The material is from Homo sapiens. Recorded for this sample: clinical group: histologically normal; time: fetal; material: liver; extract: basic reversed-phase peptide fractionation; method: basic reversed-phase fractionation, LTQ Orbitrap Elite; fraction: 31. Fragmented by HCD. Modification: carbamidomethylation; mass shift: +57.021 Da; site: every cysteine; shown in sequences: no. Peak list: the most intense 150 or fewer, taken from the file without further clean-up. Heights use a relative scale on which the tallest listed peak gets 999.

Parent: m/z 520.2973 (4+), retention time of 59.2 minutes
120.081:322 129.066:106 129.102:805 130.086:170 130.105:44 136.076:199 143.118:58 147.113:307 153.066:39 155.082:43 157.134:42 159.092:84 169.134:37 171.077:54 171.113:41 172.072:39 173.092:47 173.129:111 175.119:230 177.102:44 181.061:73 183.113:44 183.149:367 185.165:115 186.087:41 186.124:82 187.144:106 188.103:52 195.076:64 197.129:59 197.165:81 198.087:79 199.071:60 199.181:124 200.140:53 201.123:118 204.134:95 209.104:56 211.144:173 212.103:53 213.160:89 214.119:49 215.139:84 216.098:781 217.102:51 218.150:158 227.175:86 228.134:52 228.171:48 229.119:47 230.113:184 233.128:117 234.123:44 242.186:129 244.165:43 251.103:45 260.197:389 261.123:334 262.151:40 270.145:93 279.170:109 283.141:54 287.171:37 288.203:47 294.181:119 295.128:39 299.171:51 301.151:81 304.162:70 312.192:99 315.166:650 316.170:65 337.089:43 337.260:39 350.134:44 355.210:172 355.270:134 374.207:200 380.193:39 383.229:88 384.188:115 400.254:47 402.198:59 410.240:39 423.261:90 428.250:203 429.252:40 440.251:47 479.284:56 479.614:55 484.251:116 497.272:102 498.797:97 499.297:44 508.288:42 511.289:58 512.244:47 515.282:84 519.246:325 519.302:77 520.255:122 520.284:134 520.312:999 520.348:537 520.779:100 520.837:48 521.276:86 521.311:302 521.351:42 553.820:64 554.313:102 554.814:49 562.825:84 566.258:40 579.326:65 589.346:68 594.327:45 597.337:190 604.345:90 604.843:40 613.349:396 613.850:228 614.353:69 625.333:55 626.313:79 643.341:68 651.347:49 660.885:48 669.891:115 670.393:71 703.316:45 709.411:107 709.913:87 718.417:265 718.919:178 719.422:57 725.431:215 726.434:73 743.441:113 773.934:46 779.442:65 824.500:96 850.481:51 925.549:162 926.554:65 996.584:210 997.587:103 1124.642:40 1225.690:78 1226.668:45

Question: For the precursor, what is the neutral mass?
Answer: The expression (m/z − 1.00728) × 4 evaluates to 2077.160 Da.

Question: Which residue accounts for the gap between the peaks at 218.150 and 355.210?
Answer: The spacing comes out at 137.060. That corresponds to histidine (H), residue mass 137.059.

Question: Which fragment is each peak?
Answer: 129.102 is y1-18, 130.086 is y1-17, 130.105 is y1-18 M+1, 147.113 is y1, 155.082 is int. AT-18, 173.092 is int. AT, 183.149 is int. PL-28, 185.165 is int. VL-28, 186.124 is int. NV-28, 187.144 is int. LT-28, 188.103 is a2, 197.129 is int. LT-18, 198.087 is b2-18, 199.071 is b2-17, 200.140 is y2-18, 201.123 is y2-17, 209.104 is int. HA, 211.144 is int. PL, 212.103 is int. TQ-18, 213.160 is int. VL, 214.119 is int. NV, 215.139 is int. LT, 216.098 is b2, 217.102 is b2 M+1, 218.150 is y2, 228.171 is int. VK, 230.113 is int. TQ, 242.186 is int. KL, 283.141 is int. TQA-18, 287.171 is a3, 294.181 is int. PLT-18, 299.171 is y5^2, 301.151 is int. TQA, 312.192 is int. PLT, 315.166 is b3, 316.170 is b3 M+1, 355.210 is y3, 380.193 is int. LEH, 400.254 is a4, 402.198 is int. TQAT, 410.240 is b4-18, 428.250 is b4, 429.252 is b4 M+1, 440.251 is int. QPLT, 479.284 is y13^3, 479.614 is y13^3 M+1, 484.251 is y4, 497.272 is b5-18, 498.797 is y9^2, 499.297 is y9^2 M+1, 508.288 is int. KLEH, 511.289 is int. PLTQA, 515.282 is b5, 553.820 is y10-18^2, 554.313 is y10-17^2, 554.814 is y10-17^2 M+1, 562.825 is y10^2, 579.326 is y5-18, 597.337 is y5, 604.345 is y11-18^2, 604.843 is y11-18^2 M+1, 613.349 is y11^2, 613.850 is y11^2 M+1, 614.353 is y11^2 M+2, 625.333 is b6-18, 626.313 is b6-17, 643.341 is b6, 660.885 is y12-18^2, 669.891 is y12^2, 670.393 is y12^2 M+1, 709.411 is y13-18^2, 709.913 is y13-18^2 M+1, 718.417 is y13^2, 718.919 is y13^2 M+1, 719.422 is y13^2 M+2, 725.431 is y6, 726.434 is y6 M+1, 773.934 is y14-17^2, 824.500 is y7, 925.549 is y8, 926.554 is y8 M+1, 996.584 is y9, 997.587 is y9 M+1, 1124.642 is y10, 1225.690 is y11

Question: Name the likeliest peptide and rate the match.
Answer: TNVLSQPLTQATVKLEHAK [firm, 99%]

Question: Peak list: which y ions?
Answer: y1, y2, y3, y4, y5, y6, y7, y8, y9, y10, y11, y12 and y13.